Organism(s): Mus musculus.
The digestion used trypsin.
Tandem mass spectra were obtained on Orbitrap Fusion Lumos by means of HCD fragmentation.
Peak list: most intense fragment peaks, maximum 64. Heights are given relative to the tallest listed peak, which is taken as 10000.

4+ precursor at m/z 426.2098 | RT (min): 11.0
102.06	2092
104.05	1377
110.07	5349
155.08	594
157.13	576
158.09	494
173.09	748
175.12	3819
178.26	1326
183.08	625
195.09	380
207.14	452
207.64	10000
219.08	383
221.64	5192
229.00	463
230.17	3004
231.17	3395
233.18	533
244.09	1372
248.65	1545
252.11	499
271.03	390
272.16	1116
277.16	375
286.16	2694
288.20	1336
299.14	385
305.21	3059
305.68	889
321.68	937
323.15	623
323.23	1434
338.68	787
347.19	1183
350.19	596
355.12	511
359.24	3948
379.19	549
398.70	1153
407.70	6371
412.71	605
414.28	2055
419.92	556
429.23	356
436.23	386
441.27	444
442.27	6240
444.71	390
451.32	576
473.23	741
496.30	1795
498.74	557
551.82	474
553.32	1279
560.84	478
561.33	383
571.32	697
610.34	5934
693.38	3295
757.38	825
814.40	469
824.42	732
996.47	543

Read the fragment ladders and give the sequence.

The precursor at m/z 426.2098, charge 4+, has a neutral mass of 1700.810 Da.

We read the y series from the C-terminus, starting from water plus a proton (19.018):
y1 175.12: +156.10 = R
y2 288.20: +113.08 = L/I
y3 359.24: +71.04 = A
y4 496.30: +137.06 = H
y5 553.32: +57.02 = G
y6 610.34: +57.02 = G
y7 757.38: +147.04 = M(+15.99)
From the final y ion to the whole peptide (MH+): 944.44 = an unassigned stretch

From the N-terminus, the b series, with one proton (1.007) as its origin:
b1 442.27: +441.26 = H with the terminal +304.21
b2 571.32: +129.05 = E
b ion 814.40: +243.08 = possibly D + Q, or E + N

Across the two ladders, b 814.40 to the complement of y 757.38: 131.04 = M

Combined: [+304.2071]-HE[gap 243.08]MM[+15.9949]GGHALR. These steps give only the mass of each gap. I and L are not distinguished.

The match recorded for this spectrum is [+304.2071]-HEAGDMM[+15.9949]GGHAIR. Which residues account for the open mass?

AGD accounts for the 243.08 gap (calc. 243.086).
The peptide's calculated mass is 1700.805 Da.

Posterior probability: 0.99
Peak assignments:
407.70 → b(5)^2
442.27 → b(1)
610.34 → y(6)
110.07 → Imm-H
221.64 → b(1)^2
359.24 → y(3)
175.12 → y(1)
693.38 → y(7)-CH4SO
305.21 → cleaved tag
286.16 → b(2)^2
102.06 → Imm-E
414.28 → a(1)
496.30 → y(4)
248.65 → y(4)^2
104.05 → Imm-M
244.09 → internal AGD
288.20 → y(2)
553.32 → y(5)
347.19 → y(7)-CH4SO^2
398.70 → b(5)-H2O^2
321.68 → b(3)^2
305.68 → y(6)^2
757.38 → y(7)
473.23 → b(6)^2
824.42 → y(8)-CH4SO
571.32 → b(2)
323.15 → internal GGHA
412.71 → y(8)-CH4SO^2
350.19 → b(4)^2
379.19 → y(7)^2
996.47 → y(10)-CH4SO
252.11 → internal GGH
158.09 → y(1)-NH3
814.40 → b(5)
444.71 → y(8)^2
195.09 → internal GH
277.16 → y(5)^2